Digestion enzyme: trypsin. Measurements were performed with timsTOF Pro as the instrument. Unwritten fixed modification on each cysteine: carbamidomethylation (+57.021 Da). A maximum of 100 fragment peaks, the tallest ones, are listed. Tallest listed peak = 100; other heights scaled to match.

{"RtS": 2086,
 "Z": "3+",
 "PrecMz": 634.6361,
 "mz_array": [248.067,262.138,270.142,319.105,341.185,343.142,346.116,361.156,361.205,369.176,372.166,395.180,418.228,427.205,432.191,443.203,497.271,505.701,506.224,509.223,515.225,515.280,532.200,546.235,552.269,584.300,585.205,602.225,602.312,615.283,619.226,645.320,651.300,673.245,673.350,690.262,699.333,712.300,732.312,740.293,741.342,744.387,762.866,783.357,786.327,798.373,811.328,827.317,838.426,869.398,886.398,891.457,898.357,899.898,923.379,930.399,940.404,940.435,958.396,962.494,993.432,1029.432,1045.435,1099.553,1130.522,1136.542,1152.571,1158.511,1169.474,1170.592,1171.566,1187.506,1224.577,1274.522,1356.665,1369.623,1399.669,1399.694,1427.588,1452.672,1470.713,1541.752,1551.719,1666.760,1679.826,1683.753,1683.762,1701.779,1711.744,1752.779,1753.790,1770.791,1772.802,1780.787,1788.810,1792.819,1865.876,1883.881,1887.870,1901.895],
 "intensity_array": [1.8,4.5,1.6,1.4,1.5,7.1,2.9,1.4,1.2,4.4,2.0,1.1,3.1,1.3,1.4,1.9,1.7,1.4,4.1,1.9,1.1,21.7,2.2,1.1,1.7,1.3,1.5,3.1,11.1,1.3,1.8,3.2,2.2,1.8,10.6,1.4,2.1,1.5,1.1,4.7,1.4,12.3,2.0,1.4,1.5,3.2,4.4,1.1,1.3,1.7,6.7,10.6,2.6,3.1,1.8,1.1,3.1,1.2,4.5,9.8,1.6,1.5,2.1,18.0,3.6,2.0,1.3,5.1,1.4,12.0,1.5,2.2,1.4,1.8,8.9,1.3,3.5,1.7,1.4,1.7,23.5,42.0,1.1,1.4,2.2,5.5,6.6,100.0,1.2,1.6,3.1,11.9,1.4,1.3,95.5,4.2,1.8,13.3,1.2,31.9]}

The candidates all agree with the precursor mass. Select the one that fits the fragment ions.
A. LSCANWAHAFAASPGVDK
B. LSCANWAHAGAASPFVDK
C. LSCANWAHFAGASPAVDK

Pick A, LSCANWAHAFAASPGVDK. For the b and y ions, the match counts are 24 for A, 17 for B and 17 for C.

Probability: 99%
Fragment annotation: 262.138 [y2], 319.105 [internal SCA], 343.142 [b3-18], 346.116 [internal CAN], 361.156 [b3], 361.205 [y3], 369.176 [internal PGVD], 372.166 [internal ANW], 395.180 [internal WAH], 418.228 [y4], 427.205 [internal AHAF], 432.191 [b4], 443.203 [internal ANWA], 497.271 [y5-18], 506.224 [b9^2], 509.223 [internal NWAH], 515.280 [y5], 532.200 [internal CANW], 546.235 [b5], 584.300 [y6-18], 602.312 [y6], 615.283 [b11^2], 673.350 [y7], 732.312 [b6], 744.387 [y8], 762.866 [y15-17^2], 786.327 [b7-17], 869.398 [b17-18^2], 886.398 [y17-17^2], 891.457 [y9], 923.379 [b8-17], 940.404 [b8], 962.494 [y10], 993.432 [b9-18], 1099.553 [y11], 1130.522 [a10], 1152.571 [y12-18], 1158.511 [b10], 1170.592 [y12], 1356.665 [y13], 1369.623 [b13-18], 1470.713 [y14], 1541.752 [y15], 1683.762 [y16-18], 1701.779 [y16], 1770.791 [y17-18], 1788.810 [y17], 1901.895 [p]